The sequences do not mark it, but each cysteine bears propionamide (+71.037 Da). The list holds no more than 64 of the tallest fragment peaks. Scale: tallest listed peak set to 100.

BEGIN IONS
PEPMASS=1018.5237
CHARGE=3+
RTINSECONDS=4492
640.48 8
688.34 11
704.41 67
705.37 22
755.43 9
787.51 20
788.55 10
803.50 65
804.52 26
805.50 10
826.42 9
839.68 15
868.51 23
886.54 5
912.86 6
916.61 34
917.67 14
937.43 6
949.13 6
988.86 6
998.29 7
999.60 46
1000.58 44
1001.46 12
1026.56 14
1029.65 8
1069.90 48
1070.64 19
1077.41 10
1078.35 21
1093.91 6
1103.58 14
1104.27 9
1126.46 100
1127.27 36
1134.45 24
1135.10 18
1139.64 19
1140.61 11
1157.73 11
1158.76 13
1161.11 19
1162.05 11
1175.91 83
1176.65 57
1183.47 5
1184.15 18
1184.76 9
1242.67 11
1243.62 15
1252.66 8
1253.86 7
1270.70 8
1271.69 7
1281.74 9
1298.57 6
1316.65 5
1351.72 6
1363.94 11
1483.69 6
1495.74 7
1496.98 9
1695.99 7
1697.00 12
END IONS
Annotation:
- y6, 704.41
- y7 +V, 803.50
- y8 +I, 916.61
- y9 +L, 1029.65
- y10 +E, 1158.76
- y20 2+, 1093.91
- b7, 755.43
- b8 +I, 868.51
- b9 +M, 999.60
- b14, 1495.74
- b16 +TV, 1695.99
- b17 2+ +E, 912.86
- b20 2+ +AEL, 1069.90
- b21 2+ +I, 1126.46
- b22 2+ +V, 1175.91
- b16-H2O 2+, 839.68
- y6 iso1, 705.37
- y7 iso1, 804.52
- y8 iso1, 917.67
Proposed peptides:
  LPQGVEMIMPGDNITVEAELIVPIAM(ox)EK | 0.90
PTMs: oxidation on M26 | Monoisotopic mass: 3052.5535 Da | Precursor error: -1.4 ppm | Bond coverage: 11 of 27 | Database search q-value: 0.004 | Measured neutral mass: 3052.549 Da | Stretches of unproven order: L1-M7, P10-I14, T15-V16, P23-K28

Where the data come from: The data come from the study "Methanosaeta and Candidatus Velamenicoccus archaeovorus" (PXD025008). Sample details: run type: fraction series; organism: Methanosaeta and Candidatus Velamenicoccus archaeovorus (enrichment culture); material: cells; medium: methanogenic medium with limonene as carbon source; extract: 10 000 S pellet (10kS cells); fraction: gel slice 02. The sample was digested using trypsin. For these measurements the instrument was LTQ Orbitrap Velos and fragmentation was done by CID. Fragment masses are of low resolution, good to about 0.5 m/z.